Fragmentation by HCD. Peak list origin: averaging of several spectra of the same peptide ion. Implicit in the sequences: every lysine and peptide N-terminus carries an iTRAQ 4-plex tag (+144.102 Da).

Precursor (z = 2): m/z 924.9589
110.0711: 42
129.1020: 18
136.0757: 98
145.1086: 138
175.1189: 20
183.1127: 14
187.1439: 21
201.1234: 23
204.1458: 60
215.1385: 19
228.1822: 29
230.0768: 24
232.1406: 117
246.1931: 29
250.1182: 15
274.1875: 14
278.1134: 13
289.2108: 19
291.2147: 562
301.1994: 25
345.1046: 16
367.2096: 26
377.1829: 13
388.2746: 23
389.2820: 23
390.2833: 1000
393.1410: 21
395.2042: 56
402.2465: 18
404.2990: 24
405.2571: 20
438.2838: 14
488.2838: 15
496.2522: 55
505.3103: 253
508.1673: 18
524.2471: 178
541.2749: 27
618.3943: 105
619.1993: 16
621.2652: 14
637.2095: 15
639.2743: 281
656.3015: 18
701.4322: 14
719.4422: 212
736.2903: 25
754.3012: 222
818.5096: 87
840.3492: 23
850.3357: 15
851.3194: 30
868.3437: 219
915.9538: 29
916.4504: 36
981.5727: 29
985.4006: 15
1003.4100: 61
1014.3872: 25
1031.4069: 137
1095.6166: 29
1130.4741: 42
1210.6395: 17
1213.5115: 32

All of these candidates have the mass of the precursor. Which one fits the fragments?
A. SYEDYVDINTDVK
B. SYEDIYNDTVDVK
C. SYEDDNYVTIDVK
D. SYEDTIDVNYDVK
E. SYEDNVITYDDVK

Best fit: C

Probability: 0.99
Peak assignments:
- 390.28: y2
- 291.21: y1
- 639.27: b4
- 505.31: y3
- 754.30: b5
- 868.34: b6
- 719.44: y5
- 524.25: b3
- 145.11: tag ion
- 1031.41: b7
- 232.14: b1
- 618.39: y4
- 136.08: immonium Y
- 818.51: y6
- 1003.41: a7
- 204.15: a1
- 395.20: b2
- 496.25: a3
- 1130.47: b8
- 916.45: prec-NH3²⁺
- 1213.51: b9-H2O
- 851.32: b6-NH3
- 981.57: y7
- 915.95: prec-H2O²⁺
- 1095.62: y8
- 367.21: a2
- 1014.39: b7-NH3
- 736.29: b5-H2O
- 230.08: int DN
- 840.35: a6
- 201.12: int VT
- 393.14: int DNY
- 187.14: int TI-CO
- 215.14: int TI
- 508.17: int DDNY
- 1210.64: y9
- 345.10: int DDN
- 850.34: b6-H2O
- 250.12: int NY-CO
- 488.28: y3-NH3
- 621.27: b4-H2O
- 183.11: int VT-H2O
- 701.43: y5-H2O
- 274.19: y1-NH3
- 278.11: int NY
- 377.18: int NYV